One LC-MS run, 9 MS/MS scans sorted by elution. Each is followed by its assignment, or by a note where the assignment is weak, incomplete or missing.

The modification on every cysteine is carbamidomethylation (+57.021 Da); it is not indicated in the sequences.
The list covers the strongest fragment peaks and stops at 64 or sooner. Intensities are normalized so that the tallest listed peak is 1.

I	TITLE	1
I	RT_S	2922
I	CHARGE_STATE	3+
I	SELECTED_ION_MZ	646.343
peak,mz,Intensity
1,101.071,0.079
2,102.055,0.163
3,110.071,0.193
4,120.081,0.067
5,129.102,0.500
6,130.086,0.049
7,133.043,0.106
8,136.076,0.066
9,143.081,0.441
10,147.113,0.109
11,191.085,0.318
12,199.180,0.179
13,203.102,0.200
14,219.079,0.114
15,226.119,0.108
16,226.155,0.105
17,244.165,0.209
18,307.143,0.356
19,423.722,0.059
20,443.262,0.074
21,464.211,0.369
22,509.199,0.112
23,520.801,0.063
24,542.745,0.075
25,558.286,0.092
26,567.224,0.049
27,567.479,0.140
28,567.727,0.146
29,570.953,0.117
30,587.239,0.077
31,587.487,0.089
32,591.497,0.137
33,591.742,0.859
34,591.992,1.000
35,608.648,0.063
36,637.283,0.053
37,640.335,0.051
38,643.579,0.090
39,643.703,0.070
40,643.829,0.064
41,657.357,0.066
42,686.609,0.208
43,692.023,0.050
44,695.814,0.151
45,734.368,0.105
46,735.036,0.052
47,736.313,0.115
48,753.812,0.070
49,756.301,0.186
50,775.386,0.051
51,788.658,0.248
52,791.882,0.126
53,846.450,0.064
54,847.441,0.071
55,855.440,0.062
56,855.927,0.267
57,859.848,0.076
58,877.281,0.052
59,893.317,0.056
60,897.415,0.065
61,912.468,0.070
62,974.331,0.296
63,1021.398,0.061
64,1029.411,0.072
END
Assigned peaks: 147.11: y1 +K; 244.17: y2 +P; 443.26: y4 +AQ; 558.29: y5 +D; 657.36: y6 +V; 734.37: y12^2+; 791.88: y13^2+ +N[+0.9840]; 855.93: y14^2+ +K; 570.95: y14^3+; 912.47: y15^2+ +L; 608.65: y15^3+; 847.44: b14^2+; 129.10: y1-18; 130.09: y1-17; 226.16: y2-18; 199.18: a2; 640.34: parent-18^3+; 101.07: imm. Q; 102.06: imm. E; 120.08: imm. F; 136.08: imm. Y
Rank 1: LLKN[+0.9840]QRESYFVDAQPK (prob. 90%)
Calculated mass: 1936.0054 Da | Order not shown by the fragments: Q5-F10, A13-Q14

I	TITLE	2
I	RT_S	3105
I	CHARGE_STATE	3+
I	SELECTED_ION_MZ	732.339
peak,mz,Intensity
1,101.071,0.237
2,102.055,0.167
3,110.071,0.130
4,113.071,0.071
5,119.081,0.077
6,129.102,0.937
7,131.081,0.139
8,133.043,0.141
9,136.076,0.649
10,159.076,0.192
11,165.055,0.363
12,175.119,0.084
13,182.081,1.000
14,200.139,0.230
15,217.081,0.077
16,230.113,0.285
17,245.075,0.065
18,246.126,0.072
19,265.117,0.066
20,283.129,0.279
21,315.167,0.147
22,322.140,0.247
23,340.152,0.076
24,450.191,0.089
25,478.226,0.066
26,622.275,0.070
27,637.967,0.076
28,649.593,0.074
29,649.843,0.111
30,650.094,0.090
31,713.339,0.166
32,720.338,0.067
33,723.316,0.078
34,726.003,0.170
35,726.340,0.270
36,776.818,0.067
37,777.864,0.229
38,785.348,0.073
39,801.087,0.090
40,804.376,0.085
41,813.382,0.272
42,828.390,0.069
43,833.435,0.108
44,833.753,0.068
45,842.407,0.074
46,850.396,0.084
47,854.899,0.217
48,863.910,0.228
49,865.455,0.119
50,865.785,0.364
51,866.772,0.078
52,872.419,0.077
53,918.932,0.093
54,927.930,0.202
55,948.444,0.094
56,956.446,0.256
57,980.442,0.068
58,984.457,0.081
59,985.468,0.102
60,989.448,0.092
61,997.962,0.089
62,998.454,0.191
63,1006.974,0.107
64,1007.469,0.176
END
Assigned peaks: 182.08: y1 +Y; 283.13: y2 +T; 340.15: y3 +G; 200.14: b2 +AK; 315.17: b3 +D; 478.23: b4 +Y; 622.28: b6 +GS; 785.35: b7 +Y; 984.46: b9 +AQ; 713.34: b13^2+; 777.86: b14^2+ +E; 813.38: b15^2+ +A; 863.91: b16^2+ +T; 927.93: b17^2+ +Q; 956.45: b18^2+ +G; 1006.97: b19^2+ +T; 265.12: y2-18; 322.14: y3-18; 450.19: y4-18; 850.40: y16-17^2+; 804.38: b15-18^2+; 854.90: b16-18^2+; 918.93: b17-18^2+; 997.96: b19-18^2+; 998.45: b19-17^2+; 726.00: parent-18^3+; 726.34: parent-17^3+; 131.08: internal-GT-28; 159.08: internal-GT; 217.08: internal-N[+0.9840]E-28; 230.11: internal-TQ; 245.08: internal-N[+0.9840]E; 101.07: imm. Q; 102.06: imm. E; 136.08: imm. Y; 985.47: b9 isotope; 1007.47: b19^2+ isotope
Rank 1: AKDYGSYAQGRIN[+0.9840]EATQGTY as its M+1 isotope (prob. 90%)
Calculated mass: 2192.9974 Da | Order not shown by the fragments: A1-K2, G5-S6, A8-Q9, G10-N13

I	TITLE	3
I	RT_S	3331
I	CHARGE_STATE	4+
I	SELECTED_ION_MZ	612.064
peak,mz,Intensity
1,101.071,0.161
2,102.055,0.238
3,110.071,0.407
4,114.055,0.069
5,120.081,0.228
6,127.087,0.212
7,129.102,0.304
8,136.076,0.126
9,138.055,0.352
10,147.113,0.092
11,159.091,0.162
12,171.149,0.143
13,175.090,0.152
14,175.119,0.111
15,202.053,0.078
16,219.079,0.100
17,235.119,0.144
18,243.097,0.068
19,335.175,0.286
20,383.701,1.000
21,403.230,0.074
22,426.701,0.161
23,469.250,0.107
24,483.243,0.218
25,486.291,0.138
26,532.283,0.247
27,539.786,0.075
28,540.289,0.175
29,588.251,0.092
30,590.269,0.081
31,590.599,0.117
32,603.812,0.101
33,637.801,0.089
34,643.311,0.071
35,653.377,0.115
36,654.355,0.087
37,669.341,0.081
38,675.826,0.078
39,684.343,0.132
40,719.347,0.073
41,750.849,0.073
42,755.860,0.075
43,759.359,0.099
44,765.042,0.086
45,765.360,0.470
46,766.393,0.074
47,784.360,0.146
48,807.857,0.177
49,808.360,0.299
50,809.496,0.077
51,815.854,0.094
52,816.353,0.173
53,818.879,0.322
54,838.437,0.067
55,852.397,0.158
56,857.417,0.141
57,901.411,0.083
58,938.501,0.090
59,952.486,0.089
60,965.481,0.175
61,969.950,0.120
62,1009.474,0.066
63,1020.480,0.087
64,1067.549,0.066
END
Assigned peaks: 147.11: y1 +K; 486.29: y4 +PEL; 838.44: y7 +SQH; 952.49: y8 +N; 684.34: y11^2+ +QTW; 852.40: b8; 426.70: b8^2+; 965.48: b9 +L; 483.24: b9^2+; 539.79: b10^2+ +I; 603.81: b11^2+ +Q; 129.10: y1-18; 675.83: y11-17^2+; 1020.48: b18-17^2+; 101.07: imm. Q; 102.06: imm. E; 110.07: imm. H; 159.09: imm. W
Rank 1: HRVESEGGLIQTWNSQHPELK (prob. 90%)
Calculated mass: 2444.2197 Da | Order not shown by the fragments: H1-G8, T12-W13, S15-H17, P18-L20

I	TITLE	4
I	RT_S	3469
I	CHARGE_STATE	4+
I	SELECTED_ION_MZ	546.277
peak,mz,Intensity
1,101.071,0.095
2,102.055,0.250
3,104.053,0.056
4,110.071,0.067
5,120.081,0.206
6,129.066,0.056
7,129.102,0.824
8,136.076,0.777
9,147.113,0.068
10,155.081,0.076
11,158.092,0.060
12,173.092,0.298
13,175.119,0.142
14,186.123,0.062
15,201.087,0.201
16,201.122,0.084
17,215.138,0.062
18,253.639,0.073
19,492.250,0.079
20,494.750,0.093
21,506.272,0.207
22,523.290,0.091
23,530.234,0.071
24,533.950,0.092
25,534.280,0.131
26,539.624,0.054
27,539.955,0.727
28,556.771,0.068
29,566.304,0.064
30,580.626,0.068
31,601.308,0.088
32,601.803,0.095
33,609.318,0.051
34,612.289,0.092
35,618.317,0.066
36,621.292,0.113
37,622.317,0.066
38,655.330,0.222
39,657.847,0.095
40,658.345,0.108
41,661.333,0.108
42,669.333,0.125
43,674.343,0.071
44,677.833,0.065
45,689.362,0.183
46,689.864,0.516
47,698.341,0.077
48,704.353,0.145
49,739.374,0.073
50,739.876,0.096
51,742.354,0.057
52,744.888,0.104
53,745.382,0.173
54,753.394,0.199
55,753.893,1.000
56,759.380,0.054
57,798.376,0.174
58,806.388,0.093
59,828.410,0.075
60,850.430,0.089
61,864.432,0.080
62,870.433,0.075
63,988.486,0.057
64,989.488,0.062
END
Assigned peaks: 147.11: y1 +K; 988.49: y8; 494.75: y8^2+; 601.80: y10^2+ +VN[+0.9840]; 658.35: y11^2+ +L; 739.88: y12^2+ +Y; 704.35: b7; 129.10: y1-18; 523.29: b6-18; 101.07: imm. Q; 110.07: imm. H; 136.08: imm. Y; 989.49: y8 isotope
Rank 1: IPAGTTYYLVN[+0.9840]PHDHQNLK (prob. 45%); or IPAGTTYYLVNPHDHQNLK as its M+1 isotope (prob. 5%); or other (prob. 50%)
The 1 Da shift has two readings: isotope or deamidation.

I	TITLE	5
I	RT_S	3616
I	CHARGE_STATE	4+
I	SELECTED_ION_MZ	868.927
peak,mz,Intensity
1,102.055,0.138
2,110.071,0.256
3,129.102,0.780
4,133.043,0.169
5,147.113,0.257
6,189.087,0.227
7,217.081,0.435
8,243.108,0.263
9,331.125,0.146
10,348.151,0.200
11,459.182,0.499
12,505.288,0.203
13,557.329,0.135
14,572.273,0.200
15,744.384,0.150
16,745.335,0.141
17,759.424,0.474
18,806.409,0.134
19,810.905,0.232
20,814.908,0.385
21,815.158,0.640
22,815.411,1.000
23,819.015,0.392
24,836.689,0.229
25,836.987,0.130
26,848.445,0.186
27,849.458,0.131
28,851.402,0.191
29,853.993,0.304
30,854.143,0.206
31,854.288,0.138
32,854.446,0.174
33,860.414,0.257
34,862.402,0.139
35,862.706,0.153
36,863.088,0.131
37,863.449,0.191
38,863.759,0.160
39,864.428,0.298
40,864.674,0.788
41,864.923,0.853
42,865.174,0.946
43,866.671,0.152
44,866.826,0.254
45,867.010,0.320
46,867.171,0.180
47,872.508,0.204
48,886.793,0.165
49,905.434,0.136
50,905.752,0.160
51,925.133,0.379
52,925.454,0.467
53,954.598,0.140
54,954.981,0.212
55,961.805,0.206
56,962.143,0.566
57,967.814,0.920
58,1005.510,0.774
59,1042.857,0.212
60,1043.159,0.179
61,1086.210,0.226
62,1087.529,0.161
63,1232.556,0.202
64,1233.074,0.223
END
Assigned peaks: 147.11: y1 +K; 557.33: y5; 759.42: y7 +TT; 872.51: y8 +I; 505.29: y9^2+ +H; 1005.51: y20^2+; 848.45: y25^3+; 886.79: y26^3+ +N[+0.9840]; 925.13: y27^3+ +D; 967.81: y28^3+ +Q; 1086.21: y31^3+ +NQI; 814.91: y31^4+; 217.08: b2 +SE; 331.13: b3 +N; 459.18: b4 +Q; 572.27: b5 +I; 1232.56: b24^2+; 905.43: b26^3+ +HI; 1042.86: b30^3+; 129.10: y1-18; 189.09: a2; 864.43: parent-18^4+; 864.67: parent-17^4+; 102.06: imm. E; 110.07: imm. H; 815.16: y31^4+ isotope; 815.41: y31^4+ 2nd isotope; 864.92: parent-17^4+ isotope; 865.17: parent-17^4+ 2nd isotope
Rank 1: SENQIQDN[+0.9840]GQKGYGGAKDTIGSVDHITTPLAEK (prob. 55%); or SENQIQDNGQKGYGGAKDTIGSVDHITTPLAEK as its M+1 isotope (prob. 10%); or other (prob. 35%)
The 1 Da shift has two readings: isotope or deamidation.

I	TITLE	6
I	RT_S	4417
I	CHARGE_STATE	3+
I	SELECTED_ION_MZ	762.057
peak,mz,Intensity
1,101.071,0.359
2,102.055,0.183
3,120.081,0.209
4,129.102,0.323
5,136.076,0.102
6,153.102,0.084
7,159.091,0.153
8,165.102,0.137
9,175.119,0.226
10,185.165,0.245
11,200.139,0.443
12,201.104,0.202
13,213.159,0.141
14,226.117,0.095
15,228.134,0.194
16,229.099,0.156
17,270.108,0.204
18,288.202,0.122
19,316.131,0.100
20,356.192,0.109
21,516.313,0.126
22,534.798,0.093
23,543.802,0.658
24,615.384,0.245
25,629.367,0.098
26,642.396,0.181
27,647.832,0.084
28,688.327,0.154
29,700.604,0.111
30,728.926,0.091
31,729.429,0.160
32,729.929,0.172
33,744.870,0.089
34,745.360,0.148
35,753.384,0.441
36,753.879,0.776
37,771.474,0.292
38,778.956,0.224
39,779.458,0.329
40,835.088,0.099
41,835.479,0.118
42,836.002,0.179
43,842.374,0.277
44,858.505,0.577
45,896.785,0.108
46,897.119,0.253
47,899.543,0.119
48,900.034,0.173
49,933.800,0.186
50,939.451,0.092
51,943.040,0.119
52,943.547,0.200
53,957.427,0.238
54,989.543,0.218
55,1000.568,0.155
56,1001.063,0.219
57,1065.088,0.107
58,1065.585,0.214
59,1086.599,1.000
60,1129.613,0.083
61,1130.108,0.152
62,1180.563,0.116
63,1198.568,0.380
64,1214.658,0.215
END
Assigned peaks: -
Rank 1: unidentified

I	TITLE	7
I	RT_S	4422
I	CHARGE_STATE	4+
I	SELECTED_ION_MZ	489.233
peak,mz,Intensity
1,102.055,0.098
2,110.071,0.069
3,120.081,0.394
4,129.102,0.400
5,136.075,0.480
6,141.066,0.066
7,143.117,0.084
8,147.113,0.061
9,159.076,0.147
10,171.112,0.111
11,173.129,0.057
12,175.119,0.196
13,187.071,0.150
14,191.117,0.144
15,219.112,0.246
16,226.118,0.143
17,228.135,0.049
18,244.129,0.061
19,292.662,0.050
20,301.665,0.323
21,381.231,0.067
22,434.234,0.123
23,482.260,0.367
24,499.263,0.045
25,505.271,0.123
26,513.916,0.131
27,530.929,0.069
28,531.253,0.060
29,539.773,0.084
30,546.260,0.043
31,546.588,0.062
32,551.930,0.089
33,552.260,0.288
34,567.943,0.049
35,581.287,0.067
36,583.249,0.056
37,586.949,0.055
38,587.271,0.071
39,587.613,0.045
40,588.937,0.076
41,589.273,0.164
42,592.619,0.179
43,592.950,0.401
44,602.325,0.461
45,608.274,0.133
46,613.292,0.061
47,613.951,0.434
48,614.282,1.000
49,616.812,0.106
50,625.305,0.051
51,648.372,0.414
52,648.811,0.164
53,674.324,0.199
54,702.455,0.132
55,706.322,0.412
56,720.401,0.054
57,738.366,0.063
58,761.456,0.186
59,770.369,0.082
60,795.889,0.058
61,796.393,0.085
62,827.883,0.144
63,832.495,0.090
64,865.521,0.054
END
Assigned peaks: 175.12: y1 +R; 482.26: y7^2+; 539.77: y8^2+ +D; 613.29: y9^2+ +M[+15.9949]; 648.81: y10^2+ +A; 706.32: y11^2+ +D; 770.37: y12^2+ +K; 513.92: y12^3+; 827.88: y13^2+ +N[+0.9840]; 552.26: y13^3+; 614.28: y15^3+ +GE; 171.11: b2 +IG; 616.81: y10-64^2+; 674.32: y11-64^2+; 738.37: y12-64^2+; 795.89: y13-64^2+; 143.12: a2; 102.06: imm. E; 120.08: imm. F; 796.39: y13-64^2+ isotope
Rank 1: IGEN[+0.9840]KDAM[+15.9949]DGWFRLER (prob. 98%)
Calculated mass: 1952.9051 Da | Order not shown by the fragments: G10-E15

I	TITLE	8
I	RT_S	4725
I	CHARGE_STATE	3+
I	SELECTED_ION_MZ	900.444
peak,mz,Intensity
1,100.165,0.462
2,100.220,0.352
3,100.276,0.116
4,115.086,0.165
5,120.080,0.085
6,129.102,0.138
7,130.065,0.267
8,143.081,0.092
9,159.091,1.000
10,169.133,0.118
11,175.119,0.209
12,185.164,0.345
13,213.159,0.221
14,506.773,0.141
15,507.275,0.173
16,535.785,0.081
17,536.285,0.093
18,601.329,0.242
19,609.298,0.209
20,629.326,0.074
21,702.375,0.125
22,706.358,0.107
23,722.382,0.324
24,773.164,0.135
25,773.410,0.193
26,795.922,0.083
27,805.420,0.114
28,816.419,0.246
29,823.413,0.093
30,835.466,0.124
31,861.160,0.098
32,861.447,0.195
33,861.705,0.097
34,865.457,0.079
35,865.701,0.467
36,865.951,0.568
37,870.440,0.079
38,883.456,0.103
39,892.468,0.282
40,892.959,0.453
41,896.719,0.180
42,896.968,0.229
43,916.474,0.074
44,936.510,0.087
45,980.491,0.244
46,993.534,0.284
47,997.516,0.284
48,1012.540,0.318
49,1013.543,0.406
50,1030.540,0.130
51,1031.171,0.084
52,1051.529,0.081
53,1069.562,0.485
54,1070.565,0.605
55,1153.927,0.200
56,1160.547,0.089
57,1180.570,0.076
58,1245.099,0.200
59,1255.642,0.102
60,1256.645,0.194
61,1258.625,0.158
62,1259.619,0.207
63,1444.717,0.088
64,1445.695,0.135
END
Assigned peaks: -
Rank 1: unidentified

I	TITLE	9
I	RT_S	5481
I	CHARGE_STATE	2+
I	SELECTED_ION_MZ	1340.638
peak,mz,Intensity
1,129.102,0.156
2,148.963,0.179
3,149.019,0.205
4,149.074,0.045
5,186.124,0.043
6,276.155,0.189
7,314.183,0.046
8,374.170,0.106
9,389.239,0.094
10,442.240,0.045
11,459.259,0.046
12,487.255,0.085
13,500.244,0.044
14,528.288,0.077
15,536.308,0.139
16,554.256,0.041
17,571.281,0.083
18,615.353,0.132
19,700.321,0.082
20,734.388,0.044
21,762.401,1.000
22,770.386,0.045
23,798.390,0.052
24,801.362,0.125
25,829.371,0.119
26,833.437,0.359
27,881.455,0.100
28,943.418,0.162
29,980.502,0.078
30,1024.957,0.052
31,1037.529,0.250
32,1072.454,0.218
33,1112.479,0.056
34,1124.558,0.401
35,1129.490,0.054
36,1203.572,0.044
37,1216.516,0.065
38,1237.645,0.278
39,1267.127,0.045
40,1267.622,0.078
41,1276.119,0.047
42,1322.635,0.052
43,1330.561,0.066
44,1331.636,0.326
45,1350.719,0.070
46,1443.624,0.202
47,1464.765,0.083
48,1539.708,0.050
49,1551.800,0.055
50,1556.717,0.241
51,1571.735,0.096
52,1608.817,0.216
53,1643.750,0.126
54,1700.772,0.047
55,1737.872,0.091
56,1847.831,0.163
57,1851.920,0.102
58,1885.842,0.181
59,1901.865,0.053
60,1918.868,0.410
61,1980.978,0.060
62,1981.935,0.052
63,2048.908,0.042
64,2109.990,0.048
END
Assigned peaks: 536.31: y4; 1037.53: y8; 1124.56: y9 +S; 1237.65: y10 +L; 1350.72: y11 +I; 1464.77: y12 +N; 1551.80: y13 +S; 1608.82: y14 +G; 1737.87: y15 +E; 1851.92: y16 +N; 1980.98: y17 +E; 2109.99: y18 +E; 186.12: b2 +GK; 314.18: b3 +Q; 442.24: b4 +Q; 571.28: b5 +E; 700.32: b6 +E; 829.37: b7 +E; 943.42: b8 +N; 1072.45: b9 +E; 1129.49: b10 +G; 1216.52: b11 +S; 1330.56: b12 +N; 1443.62: b13 +I; 1556.72: b14 +L; 1643.75: b15 +S; 129.10: y1-18; 615.35: y5-18; 554.26: b5-17; 1539.71: b14-17; 1331.64: parent-18^2+; 374.17: internal-PEF; 487.26: internal-PEFL
Rank 1: GKQQEEENEGSNILSWFAPEFLK (prob. 75%); or other (prob. 25%)

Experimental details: Sample conditions: material: tempeh; extract: SDS lysate, S-Trap tryptic peptides. For digestion, trypsin was used. Spectra were acquired by HCD fragmentation; the instrument was Orbitrap Exploris 480.